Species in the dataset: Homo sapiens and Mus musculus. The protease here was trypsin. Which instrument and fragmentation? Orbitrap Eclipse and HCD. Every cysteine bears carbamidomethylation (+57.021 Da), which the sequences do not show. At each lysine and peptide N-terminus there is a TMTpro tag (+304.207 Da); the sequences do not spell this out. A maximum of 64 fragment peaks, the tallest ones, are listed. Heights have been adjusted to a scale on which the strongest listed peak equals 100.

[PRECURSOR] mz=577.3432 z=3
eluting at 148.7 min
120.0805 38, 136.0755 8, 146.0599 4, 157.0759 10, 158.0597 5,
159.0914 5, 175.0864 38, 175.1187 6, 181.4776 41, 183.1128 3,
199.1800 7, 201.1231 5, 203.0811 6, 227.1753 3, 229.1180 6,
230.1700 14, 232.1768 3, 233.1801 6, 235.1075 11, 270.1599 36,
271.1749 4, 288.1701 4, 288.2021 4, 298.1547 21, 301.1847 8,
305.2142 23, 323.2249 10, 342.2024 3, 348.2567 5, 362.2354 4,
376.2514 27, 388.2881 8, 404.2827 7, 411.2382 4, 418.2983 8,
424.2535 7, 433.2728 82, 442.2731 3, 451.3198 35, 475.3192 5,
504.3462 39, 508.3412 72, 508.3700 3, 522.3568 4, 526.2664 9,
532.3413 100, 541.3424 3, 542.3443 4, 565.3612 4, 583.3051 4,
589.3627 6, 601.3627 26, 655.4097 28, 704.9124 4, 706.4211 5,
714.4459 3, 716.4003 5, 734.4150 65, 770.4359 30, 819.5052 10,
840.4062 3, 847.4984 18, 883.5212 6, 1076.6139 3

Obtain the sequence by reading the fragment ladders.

The precursor at m/z 577.3432, charge 3+, has a neutral mass of 1729.008 Da.

Stepping through the y ions from the C-terminus, beginning from water plus a proton (19.018):
y1 451.3198: +432.3020 = K(+304.21)
y2 508.3412: +57.0214 = G
y3 655.4097: +147.0685 = F
y4 770.4359: +115.0262 = D
y5 883.5212: +113.0853 = L/I
MH+ - last y ion: 846.49 = an unassigned stretch

Starting from a proton (1.007), the b series reads from the N-terminus:
b1 376.2514: +375.2441 = A with the terminal +304.21
b2 433.2728: +57.0214 = G
b3 532.3413: +99.0685 = V
b 734.4150: +202.0737 = possibly A + M, or D + S
b 847.4984: +113.0834 = L/I

Result: AGV{202.0737}LLDFGK, incomplete where a mass is shown. Leu and Ile weigh the same, so both are written L.

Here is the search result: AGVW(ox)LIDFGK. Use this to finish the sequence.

202.0737: W(ox), 202.074 by calculation
The peptide's calculated mass is 1729.006 Da.

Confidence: 0.90
Identified fragments: 451.3198 (y1); 508.3412 (y2); 655.4097 (y3); 770.4359 (y4); 883.5212 (y5); 376.2514 (b1); 433.2728 (b2); 532.3413 (b3); 734.4150 (b4); 847.4984 (b5); 716.4003 (b4-H2O); 348.2567 (a1); 504.3462 (a3); 706.4211 (a4); 819.5052 (a5); 199.1800 (internal LI-CO); 201.1231 (internal ID-CO); 227.1753 (internal LI); 229.1180 (internal ID); 342.2024 (internal LID); 120.0805 (immonium F); 159.0914 (immonium W); 305.2142 (tag ion)